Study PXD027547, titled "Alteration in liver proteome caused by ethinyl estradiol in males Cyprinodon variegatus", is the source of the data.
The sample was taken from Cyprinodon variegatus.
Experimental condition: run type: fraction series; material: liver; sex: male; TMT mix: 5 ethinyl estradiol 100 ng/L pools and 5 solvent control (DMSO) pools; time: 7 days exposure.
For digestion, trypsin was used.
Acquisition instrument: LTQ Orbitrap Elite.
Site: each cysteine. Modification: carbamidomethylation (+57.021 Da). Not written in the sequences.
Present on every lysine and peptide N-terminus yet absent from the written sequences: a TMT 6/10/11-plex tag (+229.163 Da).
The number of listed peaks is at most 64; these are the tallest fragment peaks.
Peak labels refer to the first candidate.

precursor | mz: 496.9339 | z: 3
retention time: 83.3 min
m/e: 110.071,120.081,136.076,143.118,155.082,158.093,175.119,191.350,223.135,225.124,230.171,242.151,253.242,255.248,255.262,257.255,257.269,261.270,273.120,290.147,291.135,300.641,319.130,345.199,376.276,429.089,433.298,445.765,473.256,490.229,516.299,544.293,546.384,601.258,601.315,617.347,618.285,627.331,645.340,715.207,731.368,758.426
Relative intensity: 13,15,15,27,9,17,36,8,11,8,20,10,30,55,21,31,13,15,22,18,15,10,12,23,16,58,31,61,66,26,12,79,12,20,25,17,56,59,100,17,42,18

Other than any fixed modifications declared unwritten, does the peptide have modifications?
Nope.

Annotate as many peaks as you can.
158.093 = y1-NH3, 175.119 = y1, 230.171 = whole tag, 242.151 = internal-LQ, 273.120 = y2-NH3, 290.147 = y2, 300.641 = y5-H2O 2+, 345.199 = b1, 473.256 = b2, 490.229 = y4, 516.299 = a3, 544.293 = b3, 601.258 = y5-NH3, 617.347 = a4, 618.285 = y5, 627.331 = b4-H2O, 645.340 = b4, 731.368 = y6, 758.426 = b5

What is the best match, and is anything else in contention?
1. DQATILQAEDR	0.99

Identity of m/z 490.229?
It is y4 at m/z 490.229: the last 4 residues (AEDR), charge 1+.

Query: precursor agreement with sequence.
By calculation the m/z is 496.9334, which means an error of +1.1 ppm.